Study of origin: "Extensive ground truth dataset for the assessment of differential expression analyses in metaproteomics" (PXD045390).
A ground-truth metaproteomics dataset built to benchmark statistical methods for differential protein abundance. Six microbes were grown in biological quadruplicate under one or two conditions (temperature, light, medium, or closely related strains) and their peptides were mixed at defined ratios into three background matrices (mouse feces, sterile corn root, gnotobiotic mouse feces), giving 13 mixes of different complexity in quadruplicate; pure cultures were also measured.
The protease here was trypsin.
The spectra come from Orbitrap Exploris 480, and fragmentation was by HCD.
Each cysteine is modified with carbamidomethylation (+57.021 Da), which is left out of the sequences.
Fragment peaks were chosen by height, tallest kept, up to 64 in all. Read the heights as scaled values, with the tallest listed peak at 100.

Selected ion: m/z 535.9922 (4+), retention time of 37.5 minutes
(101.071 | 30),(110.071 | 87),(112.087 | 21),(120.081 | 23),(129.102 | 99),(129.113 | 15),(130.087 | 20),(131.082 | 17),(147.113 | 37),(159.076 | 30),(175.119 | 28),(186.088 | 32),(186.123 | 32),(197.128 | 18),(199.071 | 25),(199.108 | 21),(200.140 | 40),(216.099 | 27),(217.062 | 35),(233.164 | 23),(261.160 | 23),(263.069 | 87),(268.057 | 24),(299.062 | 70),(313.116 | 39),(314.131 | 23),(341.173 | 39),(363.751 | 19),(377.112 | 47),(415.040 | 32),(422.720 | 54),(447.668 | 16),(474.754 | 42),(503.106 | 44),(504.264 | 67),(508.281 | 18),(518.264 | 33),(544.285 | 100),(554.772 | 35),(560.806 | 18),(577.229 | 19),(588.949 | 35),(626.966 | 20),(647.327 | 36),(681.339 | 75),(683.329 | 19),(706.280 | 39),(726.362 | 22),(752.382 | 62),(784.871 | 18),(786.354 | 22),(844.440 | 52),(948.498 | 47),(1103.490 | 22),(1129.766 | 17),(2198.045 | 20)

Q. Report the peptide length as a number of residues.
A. 20 residues.

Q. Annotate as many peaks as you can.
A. y5 at 544.285, b2 at 263.069, imm. H at 110.071, y6 at 681.339, y7 at 752.382, b3 at 377.112, y9 at 948.498, y9^2 at 474.754, y6^2 at 341.173, b3-CH4SO at 313.116, y12^2 at 647.327, y10^2 at 554.772, y17^3 at 588.949, y1 at 175.119, internal SAG at 216.099, b2-CH4SO at 199.071, y14^2 at 726.362, imm. R-NH3 at 112.087, y18^3 at 626.966, imm. R at 129.113

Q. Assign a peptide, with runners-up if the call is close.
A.
* M[Oxidation]DNPTDSAGKCPVAHGNTPR, 0.99

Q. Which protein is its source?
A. Catalase-peroxidase (katG, Q1M498, Rhizobium johnstonii), residues 1 to 20 (shared; other genes: 1).

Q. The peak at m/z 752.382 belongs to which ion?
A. The peak at m/z 752.382 belongs to y7, i.e. the last 7 residues (AHGNTPR), charge 1+.